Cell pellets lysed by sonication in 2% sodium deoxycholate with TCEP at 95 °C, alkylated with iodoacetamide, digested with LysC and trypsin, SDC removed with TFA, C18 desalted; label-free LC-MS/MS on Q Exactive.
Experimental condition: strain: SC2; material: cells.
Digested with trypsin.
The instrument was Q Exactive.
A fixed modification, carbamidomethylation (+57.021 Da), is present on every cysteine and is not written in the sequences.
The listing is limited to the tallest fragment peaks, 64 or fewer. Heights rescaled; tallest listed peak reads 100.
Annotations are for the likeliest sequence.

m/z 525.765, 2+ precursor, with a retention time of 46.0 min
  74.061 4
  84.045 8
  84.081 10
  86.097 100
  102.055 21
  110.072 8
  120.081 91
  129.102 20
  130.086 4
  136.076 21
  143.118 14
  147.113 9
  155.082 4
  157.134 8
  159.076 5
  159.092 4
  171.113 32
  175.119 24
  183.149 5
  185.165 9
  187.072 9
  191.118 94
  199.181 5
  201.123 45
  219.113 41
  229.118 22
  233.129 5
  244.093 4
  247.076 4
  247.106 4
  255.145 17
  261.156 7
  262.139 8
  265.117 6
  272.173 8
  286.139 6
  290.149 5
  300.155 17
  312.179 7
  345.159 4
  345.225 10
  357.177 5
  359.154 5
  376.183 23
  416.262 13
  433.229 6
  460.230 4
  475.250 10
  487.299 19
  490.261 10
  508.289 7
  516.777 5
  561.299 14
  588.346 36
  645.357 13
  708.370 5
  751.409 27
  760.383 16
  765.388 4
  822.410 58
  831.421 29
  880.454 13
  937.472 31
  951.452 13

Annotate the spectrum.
[(175.119, "y1"), (290.149, "y2"), (490.261, "y4"), (561.299, "y5"), (708.370, "y6"), (765.388, "y7"), (822.410, "y8"), (951.452, "y9"), (229.118, "b2"), (286.139, "b3"), (201.123, "a2"), (244.093, "EGG internal"), (84.045, "E-H2O immonium"), (86.097, "L/I immonium"), (102.055, "E immonium"), (120.081, "F immonium")]

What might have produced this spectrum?
- VEGGFASLDR [confident, 99%]
Looks chimeric with: LGEYTAAGLR [z=2] - b2 171.113, b3 300.155, y3 345.225, y4 416.262, y5 487.299, y6 588.346, y7 751.409, y8 880.454, y9 937.472